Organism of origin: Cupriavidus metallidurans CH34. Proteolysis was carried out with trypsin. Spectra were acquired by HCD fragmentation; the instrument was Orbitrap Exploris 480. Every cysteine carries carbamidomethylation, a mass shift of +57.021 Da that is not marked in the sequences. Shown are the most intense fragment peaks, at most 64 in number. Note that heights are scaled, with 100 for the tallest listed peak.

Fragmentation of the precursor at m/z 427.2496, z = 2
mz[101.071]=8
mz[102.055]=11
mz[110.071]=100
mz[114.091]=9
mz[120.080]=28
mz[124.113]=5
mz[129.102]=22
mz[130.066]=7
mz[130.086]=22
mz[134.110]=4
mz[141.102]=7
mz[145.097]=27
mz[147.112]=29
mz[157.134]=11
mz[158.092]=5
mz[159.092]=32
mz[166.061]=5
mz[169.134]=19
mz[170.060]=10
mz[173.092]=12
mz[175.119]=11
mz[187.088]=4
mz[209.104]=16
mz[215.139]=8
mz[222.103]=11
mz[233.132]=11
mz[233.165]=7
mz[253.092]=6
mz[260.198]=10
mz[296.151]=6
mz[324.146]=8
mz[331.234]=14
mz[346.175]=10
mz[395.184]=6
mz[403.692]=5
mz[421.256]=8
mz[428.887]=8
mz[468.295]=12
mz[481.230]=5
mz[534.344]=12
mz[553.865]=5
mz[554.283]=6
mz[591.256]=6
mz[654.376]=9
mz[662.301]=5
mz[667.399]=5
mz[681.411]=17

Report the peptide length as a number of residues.
7 amino acid residues.

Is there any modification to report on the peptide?
None to report.

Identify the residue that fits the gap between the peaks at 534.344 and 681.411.
The spacing comes out at 147.067. That corresponds to phenylalanine (F), residue mass 147.068.

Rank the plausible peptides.
TAFLFVR (strong)

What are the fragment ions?
120.08 imm. F, 145.10 a_2, 158.09 y_1-NH3, 173.09 b_2, 175.12 y_1, 421.26 y_3, 534.34 y_4, 681.41 y_5

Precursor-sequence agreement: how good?
From the calculated m/z, 427.2502, an error of -1.3 ppm follows.

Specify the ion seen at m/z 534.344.
You are looking at y_4 at m/z 534.344, which corresponds to the last 4 residues (LFVR), charge 1+.

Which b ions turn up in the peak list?
b2.

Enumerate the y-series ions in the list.
y1, y3, y4 and y5.